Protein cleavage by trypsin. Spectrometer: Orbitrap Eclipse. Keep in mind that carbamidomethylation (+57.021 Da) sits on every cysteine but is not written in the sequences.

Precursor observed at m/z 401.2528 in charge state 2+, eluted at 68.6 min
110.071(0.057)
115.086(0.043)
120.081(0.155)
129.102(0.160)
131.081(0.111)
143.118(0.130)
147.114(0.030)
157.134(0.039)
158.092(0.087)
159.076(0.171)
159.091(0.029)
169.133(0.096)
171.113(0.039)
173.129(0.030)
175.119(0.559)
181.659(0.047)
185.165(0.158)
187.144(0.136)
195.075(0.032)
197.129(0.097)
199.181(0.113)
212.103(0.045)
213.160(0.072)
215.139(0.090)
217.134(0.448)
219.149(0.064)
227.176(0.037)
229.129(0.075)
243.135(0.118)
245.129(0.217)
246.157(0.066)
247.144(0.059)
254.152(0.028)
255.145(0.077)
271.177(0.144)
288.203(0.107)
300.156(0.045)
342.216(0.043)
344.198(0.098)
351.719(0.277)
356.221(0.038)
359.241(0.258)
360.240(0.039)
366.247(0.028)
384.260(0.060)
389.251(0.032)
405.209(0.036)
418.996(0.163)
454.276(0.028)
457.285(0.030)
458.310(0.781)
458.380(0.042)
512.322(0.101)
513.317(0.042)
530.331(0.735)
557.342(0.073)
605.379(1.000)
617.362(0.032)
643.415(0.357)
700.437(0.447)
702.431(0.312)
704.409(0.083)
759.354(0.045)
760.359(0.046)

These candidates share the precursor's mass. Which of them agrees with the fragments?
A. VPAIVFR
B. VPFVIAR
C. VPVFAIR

(B)
b and y ion matches: 5 for A, 9 for B and 7 for C.

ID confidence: confident
Annotated peaks: 120.08 immonium F, 158.09 y1-NH3, 169.13 a2, 175.12 y1, 185.17 internal-VI-CO, 197.13 b2, 213.16 internal-VI, 217.13 internal-PF-CO, 219.15 internal-FV-CO, 229.13 y2-NH3, 245.13 internal-PF, 246.16 y2, 247.14 internal-FV, 342.22 y3-NH3, 344.20 b3, 351.72 y6^2, 359.24 y3, 457.29 internal-PFVI, 458.31 y4, 605.38 y5, 702.43 y6